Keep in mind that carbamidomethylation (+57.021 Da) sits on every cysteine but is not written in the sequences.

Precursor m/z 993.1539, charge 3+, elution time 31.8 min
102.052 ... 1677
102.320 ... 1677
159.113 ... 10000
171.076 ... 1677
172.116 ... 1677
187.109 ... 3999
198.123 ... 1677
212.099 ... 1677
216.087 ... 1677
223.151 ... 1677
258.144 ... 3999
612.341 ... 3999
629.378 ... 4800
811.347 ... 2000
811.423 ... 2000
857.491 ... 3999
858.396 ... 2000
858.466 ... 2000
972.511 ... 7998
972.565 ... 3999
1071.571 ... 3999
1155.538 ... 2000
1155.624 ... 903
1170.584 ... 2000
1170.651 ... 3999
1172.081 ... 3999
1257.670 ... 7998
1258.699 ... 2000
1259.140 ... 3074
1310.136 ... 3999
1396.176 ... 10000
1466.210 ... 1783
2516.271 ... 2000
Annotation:
629.378  y5
857.491  y7 +LD
972.511  y8 +D
1071.571  y9 +V
1170.651  y10 +V
1257.670  y11 +S
2516.271  y21
1396.176  y24++ +SST
187.109  b2 +SV
612.341  y5-NH3
159.113  a2
Peptide: SVSSTSSFFYDRENLSVVDLDNNLIR
Est. probability: 0.90
Modified residues: none
Molecular formula: C129H201N35O46
Calculated mass: 2976.4465 Da
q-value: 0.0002
Measured neutral mass: 2976.440 Da
Order not fixed by the main ion series: S1-V2, S3-T5, S6-L15, L20-D21, N22-R26

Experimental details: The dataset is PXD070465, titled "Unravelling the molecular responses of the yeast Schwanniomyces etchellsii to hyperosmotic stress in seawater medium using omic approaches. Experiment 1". Experimental condition: organism: Schwanniomyces etchellsii; strain: CECT 11406; material: yeast cells. The digesting enzyme was trypsin. Spectra were acquired on TripleTOF 6600+.